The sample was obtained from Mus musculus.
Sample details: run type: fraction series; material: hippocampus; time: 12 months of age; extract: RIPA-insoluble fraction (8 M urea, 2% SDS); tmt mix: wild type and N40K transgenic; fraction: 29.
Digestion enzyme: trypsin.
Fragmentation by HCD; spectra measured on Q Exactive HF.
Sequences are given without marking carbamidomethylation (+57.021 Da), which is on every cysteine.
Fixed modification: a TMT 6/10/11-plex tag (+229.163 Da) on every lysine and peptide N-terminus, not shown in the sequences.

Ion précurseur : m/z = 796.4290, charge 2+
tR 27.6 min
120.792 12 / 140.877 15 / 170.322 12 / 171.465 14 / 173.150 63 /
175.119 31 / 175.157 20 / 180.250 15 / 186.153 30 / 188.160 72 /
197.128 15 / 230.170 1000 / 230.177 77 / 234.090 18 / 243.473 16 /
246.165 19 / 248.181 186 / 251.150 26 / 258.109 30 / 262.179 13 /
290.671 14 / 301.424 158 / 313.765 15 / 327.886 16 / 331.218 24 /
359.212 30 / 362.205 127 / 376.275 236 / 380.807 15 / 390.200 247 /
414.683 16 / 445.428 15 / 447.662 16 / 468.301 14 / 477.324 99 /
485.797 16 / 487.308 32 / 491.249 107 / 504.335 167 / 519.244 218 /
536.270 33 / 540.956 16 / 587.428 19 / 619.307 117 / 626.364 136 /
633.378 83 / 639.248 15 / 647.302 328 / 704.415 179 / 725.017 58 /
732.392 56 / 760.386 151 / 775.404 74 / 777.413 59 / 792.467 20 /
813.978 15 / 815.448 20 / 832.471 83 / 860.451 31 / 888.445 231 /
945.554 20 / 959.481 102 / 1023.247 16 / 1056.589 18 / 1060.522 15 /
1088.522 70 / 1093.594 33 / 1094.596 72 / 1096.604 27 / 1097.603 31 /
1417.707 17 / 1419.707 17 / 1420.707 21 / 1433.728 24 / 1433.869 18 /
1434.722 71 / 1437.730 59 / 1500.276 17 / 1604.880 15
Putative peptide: CEQLQAEQK
Chance of being right: 0.99
Mods: only the fixed ones
Calculated mass: 1590.8441 Da
Mass error: -0.4 ppm
Bond coverage: 8 of 8
Protein's organism: Mus musculus
Measured neutral mass: 1590.843 Da
Residues whose order the peaks leave open: none
Assignments: y1 = 376.28, y2 = 504.34, y3 = 633.38, y4 = 704.42, y5 = 832.47, y6 = 945.55, b1 = 390.20, b2 = 519.24, b3 = 647.30, b4 = 760.39, b5 = 888.45, b6 = 959.48, b7 = 1088.52, y2-NH3 = 487.31, y5-NH3 = 815.45, y7-NH3 = 1056.59, a1 = 362.21, a2 = 491.25, a3 = 619.31, a4 = 732.39, a5 = 860.45, a7 = 1060.52, int(EQ) = 258.11, intact tag = 230.17